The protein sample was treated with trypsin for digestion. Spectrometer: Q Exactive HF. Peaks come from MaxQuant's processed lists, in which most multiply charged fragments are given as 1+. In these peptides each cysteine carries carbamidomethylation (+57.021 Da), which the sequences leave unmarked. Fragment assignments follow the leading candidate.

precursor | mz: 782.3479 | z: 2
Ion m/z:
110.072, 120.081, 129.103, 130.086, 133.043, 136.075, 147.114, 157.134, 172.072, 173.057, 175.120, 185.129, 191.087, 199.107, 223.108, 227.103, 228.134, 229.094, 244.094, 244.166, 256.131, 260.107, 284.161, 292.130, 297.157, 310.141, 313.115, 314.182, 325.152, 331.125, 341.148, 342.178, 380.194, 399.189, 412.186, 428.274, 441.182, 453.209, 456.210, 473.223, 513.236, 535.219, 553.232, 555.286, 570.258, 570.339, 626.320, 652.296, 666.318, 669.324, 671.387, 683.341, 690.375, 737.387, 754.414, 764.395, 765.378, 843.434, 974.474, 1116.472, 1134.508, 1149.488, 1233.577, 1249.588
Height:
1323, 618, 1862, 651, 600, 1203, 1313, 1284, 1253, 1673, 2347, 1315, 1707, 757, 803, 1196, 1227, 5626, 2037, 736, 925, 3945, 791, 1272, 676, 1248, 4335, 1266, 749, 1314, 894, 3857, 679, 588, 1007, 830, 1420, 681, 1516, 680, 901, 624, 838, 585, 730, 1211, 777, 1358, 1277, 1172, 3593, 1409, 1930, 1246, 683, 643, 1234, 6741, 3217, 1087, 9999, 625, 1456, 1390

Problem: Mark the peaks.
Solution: 175.12 is y1 | 570.34 is y6 | 671.39 is y7 | 843.43 is y9 | 974.47 is y10 | 1134.51 is y11 | 1233.58 is y12 | 173.06 is b2 | 244.09 is b3 | 331.13 is b4 | 652.30 is y13-NH3^2 | 313.12 is b4-H2O | 412.19 is b5-H2O | 157.13 is internal-AL-CO | 185.13 is internal-AL | 260.11 is internal-VC | 133.04 is imm C(cam)

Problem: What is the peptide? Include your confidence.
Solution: DGASVCMGDTGGPALR
Confidence: 0.99
Alternatives: nothing close

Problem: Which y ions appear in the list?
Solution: y1, y6, y7, y9, y10, y11 and y12.

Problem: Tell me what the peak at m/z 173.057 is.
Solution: That's b2 at m/z 173.057, in other words the first 2 residues (DG), charge 1+.